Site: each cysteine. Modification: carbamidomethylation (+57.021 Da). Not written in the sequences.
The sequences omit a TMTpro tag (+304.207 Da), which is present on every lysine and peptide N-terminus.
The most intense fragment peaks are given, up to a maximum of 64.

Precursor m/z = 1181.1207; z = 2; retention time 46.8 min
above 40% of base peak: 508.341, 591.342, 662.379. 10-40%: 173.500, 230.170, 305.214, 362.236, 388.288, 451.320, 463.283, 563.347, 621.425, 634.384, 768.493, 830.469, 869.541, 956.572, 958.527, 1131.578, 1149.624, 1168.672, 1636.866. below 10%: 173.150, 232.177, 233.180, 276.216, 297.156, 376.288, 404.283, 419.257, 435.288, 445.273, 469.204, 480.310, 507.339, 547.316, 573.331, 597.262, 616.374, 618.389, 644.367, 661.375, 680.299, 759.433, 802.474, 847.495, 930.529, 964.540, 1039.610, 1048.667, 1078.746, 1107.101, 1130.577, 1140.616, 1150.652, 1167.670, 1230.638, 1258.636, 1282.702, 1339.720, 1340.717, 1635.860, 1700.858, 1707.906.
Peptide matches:
1. GTQAPAQGDQM(+15.99)STFLGK | 99%
PTMs: oxidation on M11 | Molecular formula: C89[13C]14H167N23[15N]4O33S | Precursor mass error: -1.0 ppm | Bonds covered: 15 of 16 | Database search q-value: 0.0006 | Protein match: Solute carrier family 25 member 25 (Slc25a25, A0A8I6AFK8) | Observed mass: 2360.227 Da | Residues whose order the peaks leave open: G8-D9
Marked peaks: int(QAP) 297.16, whole tag 305.21, b1 362.24, a2 435.29, b2-H2O 445.27, y1 451.32, b2 463.28, int(PAQGD) 469.20, y2 508.34, a3 563.35, b3-H2O 573.33, b3 591.34, int(PAQGDQ) 597.26, y3 621.43, a4 634.38, b4-H2O 644.37, b4 662.38, b5 759.43, y4 768.49, a6 802.47, b6 830.47, y5 869.54, a7 930.53, y6 956.57, b7 958.53, y7-CH4SO 1039.61, b9 1130.58, b9 M+1 1131.58, y8-CH4SO 1167.67, a10 1230.64, b10 1258.64, y9-CH4SO 1282.70, y10-CH4SO 1339.72, y10-CH4SO M+1 1340.72, y13-CH4SO 1635.86

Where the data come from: Sample origin: Rattus norvegicus. Sample details: material: whole brain. Proteins were proteolysed with trypsin. Acquisition: HCD on Orbitrap Fusion.